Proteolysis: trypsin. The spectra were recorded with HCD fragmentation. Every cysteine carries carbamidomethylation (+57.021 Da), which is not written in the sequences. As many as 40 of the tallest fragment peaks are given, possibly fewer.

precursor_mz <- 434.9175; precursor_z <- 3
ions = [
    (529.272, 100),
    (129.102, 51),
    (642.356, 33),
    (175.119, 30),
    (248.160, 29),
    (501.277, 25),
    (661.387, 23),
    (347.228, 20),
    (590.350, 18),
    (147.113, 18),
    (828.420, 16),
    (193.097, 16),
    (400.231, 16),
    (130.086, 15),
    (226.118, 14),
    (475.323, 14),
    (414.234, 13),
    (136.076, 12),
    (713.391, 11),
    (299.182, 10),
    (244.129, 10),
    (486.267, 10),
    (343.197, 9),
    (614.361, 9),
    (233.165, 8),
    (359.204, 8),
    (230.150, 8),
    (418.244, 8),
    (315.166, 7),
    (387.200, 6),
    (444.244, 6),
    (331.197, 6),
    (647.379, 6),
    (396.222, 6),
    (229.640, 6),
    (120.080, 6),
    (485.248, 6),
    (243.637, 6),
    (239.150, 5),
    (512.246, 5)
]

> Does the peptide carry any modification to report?
Yes, report carbamylation on the N-terminus.

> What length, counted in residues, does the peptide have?
Length: 11 residues.

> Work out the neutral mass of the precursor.
The m/z less the proton mass (1.00728), all multiplied by 3, is 1301.731 Da.

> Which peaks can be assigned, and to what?
529.272 b(4), 129.102 y(1)-H2O, 642.356 b(5), 248.160 y(2), 501.277 a(4), 661.387 y(6), 347.228 y(3), 590.350 y(5), 147.113 y(1), 828.420 b(7), 400.231 b(3), 130.086 y(1)-NH3, 475.323 y(4), 414.234 internal ADKV, 713.391 b(6), 299.182 b(2), 244.129 internal DK, 343.197 internal DKV, 614.361 a(5), 230.150 y(2)-H2O, 315.166 internal ADK, 387.200 internal RTE, 444.244 internal DKVT, 331.197 y(6)(2+), 512.246 b(4)-NH3

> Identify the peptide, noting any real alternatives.
- (+43.01)-VRTELADKVTK | very high, 99%

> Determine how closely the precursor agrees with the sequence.
The theoretical value, m/z 434.9174, yields a relative error of +0.3 ppm.